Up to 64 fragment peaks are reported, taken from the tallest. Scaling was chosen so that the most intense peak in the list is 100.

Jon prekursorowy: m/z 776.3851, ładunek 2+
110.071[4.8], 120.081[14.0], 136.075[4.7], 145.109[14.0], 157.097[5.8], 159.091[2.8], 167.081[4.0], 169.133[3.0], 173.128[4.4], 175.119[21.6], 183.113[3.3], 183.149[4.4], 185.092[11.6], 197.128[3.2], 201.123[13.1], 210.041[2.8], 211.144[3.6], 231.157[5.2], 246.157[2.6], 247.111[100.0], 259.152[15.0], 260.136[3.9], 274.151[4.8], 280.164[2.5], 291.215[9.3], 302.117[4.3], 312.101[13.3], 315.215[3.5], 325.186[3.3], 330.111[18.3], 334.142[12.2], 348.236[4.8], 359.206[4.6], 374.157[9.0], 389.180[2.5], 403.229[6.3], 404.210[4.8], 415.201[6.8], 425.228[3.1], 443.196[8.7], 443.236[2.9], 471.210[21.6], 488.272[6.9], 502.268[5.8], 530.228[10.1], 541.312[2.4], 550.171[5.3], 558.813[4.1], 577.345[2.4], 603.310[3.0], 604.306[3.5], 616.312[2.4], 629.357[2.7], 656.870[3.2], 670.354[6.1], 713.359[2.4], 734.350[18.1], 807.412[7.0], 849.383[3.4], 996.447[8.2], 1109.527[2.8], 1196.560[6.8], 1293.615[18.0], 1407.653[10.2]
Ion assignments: 175.12 (y1 +R), 403.23 (y3 +LD), 603.31 (y5 +AE), 734.35 (y6 +M), 849.38 (y7 +D), 996.45 (y8 +F), 1109.53 (y9 +I), 1196.56 (y10 +S), 1293.62 (y11 +P), 259.15 (b1 +(+144.10)-N), 443.24 (b3 +PS), 425.23 (b3-H2O), 231.16 (a1), 120.08 (imm. F), 145.11 (tag ion)
Putative peptide: (+144.10)-NPSIFDMAELDR (very strong)
PTMs: an iTRAQ 4-plex tag on the N-terminus
Elemental formula: C64[13C]3H106N17[15N]O22S
Precursor mass error: +2.3 ppm
Bond coverage: 9 of 11
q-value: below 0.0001
Protein's organism: Mus musculus
Observed mass: 1550.756 Da
Order taken from the database: A8-E9, L10-D11

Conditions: Source species: Mus musculus. The sample: material: sperm; itraq mix: Cmtm4 knockout and wild type. The peptides come from proteins digested with trypsin. Instrument used: Q Exactive.